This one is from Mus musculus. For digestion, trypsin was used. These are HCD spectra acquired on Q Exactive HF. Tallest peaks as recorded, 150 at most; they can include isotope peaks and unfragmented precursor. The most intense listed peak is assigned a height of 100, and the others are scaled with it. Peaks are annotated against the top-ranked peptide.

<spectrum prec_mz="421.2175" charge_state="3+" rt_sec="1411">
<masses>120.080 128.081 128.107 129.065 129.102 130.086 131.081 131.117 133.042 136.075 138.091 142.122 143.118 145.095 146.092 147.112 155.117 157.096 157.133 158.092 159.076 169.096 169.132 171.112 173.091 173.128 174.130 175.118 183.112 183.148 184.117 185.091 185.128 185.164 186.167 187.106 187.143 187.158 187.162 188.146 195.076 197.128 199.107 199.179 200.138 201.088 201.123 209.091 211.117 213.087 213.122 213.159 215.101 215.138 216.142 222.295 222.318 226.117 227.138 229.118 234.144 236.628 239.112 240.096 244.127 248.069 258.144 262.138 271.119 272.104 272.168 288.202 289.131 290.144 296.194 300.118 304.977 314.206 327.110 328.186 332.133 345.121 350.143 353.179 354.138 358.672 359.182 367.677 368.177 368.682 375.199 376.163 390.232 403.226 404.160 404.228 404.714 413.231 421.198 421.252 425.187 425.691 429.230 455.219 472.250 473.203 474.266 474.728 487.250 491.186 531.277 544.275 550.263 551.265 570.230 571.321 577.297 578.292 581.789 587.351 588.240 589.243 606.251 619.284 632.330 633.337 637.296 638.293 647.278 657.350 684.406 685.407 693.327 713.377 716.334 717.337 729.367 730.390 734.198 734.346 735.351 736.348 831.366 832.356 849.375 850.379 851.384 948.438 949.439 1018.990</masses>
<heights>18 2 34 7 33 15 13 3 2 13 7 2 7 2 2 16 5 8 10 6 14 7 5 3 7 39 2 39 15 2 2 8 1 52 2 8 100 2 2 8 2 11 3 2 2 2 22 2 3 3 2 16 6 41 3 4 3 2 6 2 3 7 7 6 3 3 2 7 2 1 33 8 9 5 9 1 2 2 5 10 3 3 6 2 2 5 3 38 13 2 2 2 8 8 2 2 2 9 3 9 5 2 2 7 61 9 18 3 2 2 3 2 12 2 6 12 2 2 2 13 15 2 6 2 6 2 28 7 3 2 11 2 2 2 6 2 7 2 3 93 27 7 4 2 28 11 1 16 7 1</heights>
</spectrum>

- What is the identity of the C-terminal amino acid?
  It is lysine (K).

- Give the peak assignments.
  147.11 y1 | 262.14 y2 | 390.23 y3 | 550.26 y4 | 637.30 y5 | 734.35 y6 | 367.68 y6(2+) | 849.38 y7 | 425.19 y7(2+) | 948.44 y8 | 474.73 y8(2+) | 581.79 y10(2+) | 201.12 b2 | 314.21 b3 | 129.10 y1-H2O | 130.09 y1-NH3 | 244.13 y2-H2O | 187.11 y3-NH3(2+) | 619.28 y5-H2O | 716.33 y6-H2O | 358.67 y6-H2O(2+) | 831.37 y7-H2O | 832.36 y7-NH3 | 183.11 b2-H2O | 296.19 b3-H2O | 173.13 a2 | 300.12 int(DPS) | 327.11 int(PSC(cam)-H2O) | 328.19 int(LVD) | 345.12 int(PSC(cam)) | 376.16 int(SC(cam)K) | 404.16 int(C(cam)KD) | 429.23 int(TLVD) | 588.24 int(PSC(cam)KD) | 133.04 immonium C(cam) | 174.13 a2 M+1 | 184.12 b2-H2O M+1 | 368.18 y6(2+) M+1 | 368.68 y6(2+) M+2 | 425.69 y7(2+) M+1 | 551.27 y4 M+1 | 589.24 int(PSC(cam)KD) M+1 | 717.34 y6-H2O M+1 | 735.35 y6 M+1 | 736.35 y6 M+2 | 850.38 y7 M+1 | 851.38 y7 M+2 | 949.44 y8 M+1

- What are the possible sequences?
  VTLVDPSC(cam)KDK
Certainty: secure